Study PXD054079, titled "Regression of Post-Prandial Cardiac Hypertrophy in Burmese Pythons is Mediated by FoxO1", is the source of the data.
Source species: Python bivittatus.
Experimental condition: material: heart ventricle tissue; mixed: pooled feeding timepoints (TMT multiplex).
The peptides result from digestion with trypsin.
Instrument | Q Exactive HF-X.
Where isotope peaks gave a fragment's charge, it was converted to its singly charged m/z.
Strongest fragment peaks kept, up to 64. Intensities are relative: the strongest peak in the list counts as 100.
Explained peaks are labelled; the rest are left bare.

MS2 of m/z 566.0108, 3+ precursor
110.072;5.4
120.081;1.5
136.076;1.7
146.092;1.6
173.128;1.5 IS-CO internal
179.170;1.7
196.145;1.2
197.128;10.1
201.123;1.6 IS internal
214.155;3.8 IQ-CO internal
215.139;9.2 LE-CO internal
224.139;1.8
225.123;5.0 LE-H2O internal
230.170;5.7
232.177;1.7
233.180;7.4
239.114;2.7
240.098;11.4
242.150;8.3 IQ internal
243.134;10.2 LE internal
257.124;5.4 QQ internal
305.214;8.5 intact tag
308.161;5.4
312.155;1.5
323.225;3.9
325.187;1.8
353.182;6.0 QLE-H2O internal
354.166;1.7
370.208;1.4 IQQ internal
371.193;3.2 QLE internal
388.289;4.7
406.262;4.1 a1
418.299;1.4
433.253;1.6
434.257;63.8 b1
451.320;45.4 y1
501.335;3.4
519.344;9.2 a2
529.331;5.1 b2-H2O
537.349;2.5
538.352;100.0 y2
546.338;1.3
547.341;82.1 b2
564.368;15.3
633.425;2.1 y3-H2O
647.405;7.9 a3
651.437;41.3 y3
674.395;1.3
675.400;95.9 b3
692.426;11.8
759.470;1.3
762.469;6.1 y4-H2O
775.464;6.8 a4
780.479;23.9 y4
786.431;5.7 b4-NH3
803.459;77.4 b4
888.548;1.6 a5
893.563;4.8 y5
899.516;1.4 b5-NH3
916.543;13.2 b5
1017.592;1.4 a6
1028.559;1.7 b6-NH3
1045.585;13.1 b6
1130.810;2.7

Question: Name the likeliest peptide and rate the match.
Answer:
1. [+304.2071]-EIQQLEISK[+304.2071] | 99%

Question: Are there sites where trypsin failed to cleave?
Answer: Count: 0.

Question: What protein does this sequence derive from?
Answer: Apolipoprotein A-IV (APOA4, A0A9F2NPR4), residues 49 to 57.